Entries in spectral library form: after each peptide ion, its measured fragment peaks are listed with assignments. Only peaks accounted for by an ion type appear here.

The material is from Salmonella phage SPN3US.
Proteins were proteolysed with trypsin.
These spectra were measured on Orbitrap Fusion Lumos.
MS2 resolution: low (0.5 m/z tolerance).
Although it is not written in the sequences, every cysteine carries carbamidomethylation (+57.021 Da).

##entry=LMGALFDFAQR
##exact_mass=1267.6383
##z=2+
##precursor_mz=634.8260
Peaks
104.2 / 4 immonium M
120.2 / 6 immonium F
157.2 / 2 y1-H2O
175.2 / 12 y1
217.2 / 68 a2
245.2 / 19 b2
285.3 / 2 y2-H2O
286.3 / 4 y2-NH3
302.3 / 30 b3
303.3 / 5 y2
345.3 / 17 a4
355.3 / 5 b4-H2O
357.2 / 4 y3-NH3
373.3 / 17 b4
374.3 / 9 y3
458.4 / 6 a5
486.3 / 3 b5
521.4 / 39 y4
522.3 / 3 y4 13C
783.5 / 66 y6
784.4 / 7 y6 13C
896.5 / 42 y7
897.5 / 6 y7 13C
967.5 / 13 y8
1007.6 / 2 y9-NH3
1024.6 / 100 y9
1025.6 / 16 y9 13C
1155.6 / 10 y10
1156.6 / 2 y10 13C
ID confidence: 99%

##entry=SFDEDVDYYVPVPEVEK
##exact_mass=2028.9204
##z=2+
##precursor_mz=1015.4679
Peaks
120.2 / 8 immonium F
129.1 / 11 y1-H2O
136.2 / 13 immonium Y
147.1 / 8 y1
207.2 / 18 a2
235.2 / 15 b2
258.1 / 7 y2-H2O
276.2 / 11 y2
332.2 / 9 b3-H2O
350.1 / 17 b3
375.2 / 12 y3
461.2 / 7 b4-H2O
479.1 / 9 b4
576.2 / 13 b5-H2O
594.2 / 17 b5
601.4 / 100 y5
602.3 / 8 y5 13C
693.3 / 7 b6
700.4 / 9 y6
797.5 / 71 y7
798.4 / 12 y7 13C
896.5 / 28 y8
1059.5 / 8 y9
ID confidence: 99%

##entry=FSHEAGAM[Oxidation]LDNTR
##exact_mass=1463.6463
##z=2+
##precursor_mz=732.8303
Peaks
110.2 / 100 immonium H
175.3 / 46 y1
276.3 / 17 y2
354.3 / 36 b3-H2O
372.3 / 48 b3
390.2 / 35 y3
473.4 / 26 a4
501.3 / 29 b4
505.3 / 16 y4
618.5 / 20 y5
829.5 / 27 b8-H2O
964.5 / 17 y9
ID confidence: 99%